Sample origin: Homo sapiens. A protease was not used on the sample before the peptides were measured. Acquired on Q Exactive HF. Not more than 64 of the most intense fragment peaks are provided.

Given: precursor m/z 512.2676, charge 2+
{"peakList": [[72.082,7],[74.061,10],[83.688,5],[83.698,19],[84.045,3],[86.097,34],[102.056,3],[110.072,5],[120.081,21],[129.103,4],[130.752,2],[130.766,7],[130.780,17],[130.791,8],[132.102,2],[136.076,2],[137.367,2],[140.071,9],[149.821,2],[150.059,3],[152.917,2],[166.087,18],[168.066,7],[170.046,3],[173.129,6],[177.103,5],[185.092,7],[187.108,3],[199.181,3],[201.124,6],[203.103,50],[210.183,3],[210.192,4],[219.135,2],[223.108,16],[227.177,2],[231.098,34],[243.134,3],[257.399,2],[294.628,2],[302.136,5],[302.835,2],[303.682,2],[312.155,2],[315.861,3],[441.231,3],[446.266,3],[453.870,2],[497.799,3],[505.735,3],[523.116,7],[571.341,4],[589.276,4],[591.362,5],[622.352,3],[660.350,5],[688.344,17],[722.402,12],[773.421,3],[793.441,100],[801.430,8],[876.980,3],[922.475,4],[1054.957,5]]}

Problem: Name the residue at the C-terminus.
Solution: Phenylalanine [F].

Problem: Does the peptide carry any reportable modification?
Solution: No modifications to list.

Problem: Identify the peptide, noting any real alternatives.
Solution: TEAMRVIGF, very strong

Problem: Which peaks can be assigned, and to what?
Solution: 793.441 y(7)+ | 203.103 a(2)+ | 86.097 immonium L/I | 231.098 b(2)+ | 120.081 immonium F | 166.087 y(1)+ | 688.344 b(6)+ | 223.108 y(2)+ | 722.402 y(6)+ | 74.061 a(1)+ | 801.430 b(7)+ | 72.082 immonium V | 660.350 a(6)+ | 302.136 b(3)+ | 591.362 y(5)+ | 589.276 b(5)+ | 922.475 y(8)+ | 84.045 immonium E-H2O | 102.056 immonium E

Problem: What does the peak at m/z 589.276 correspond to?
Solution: The signal at m/z 589.276 is annotated b(5)+: the first 5 residues (TEAMR), charge 1+.